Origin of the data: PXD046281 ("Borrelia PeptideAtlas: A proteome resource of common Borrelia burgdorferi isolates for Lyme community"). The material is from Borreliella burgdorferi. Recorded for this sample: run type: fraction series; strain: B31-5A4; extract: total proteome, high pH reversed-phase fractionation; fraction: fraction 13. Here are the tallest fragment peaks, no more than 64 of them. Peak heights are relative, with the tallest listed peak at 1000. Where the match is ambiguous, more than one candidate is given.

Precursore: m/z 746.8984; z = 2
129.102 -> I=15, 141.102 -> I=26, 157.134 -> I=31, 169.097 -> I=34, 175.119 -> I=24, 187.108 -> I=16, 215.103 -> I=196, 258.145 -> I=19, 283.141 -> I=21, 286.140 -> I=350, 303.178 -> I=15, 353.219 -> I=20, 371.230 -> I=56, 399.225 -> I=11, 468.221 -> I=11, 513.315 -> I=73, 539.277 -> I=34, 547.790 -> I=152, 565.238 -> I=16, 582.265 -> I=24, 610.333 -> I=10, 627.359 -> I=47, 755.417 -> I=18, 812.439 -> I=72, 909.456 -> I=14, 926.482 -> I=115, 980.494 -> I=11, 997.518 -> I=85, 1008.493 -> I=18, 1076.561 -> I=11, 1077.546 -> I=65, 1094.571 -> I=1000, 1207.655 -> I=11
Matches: unassigned
Observed mass: 1491.782 Da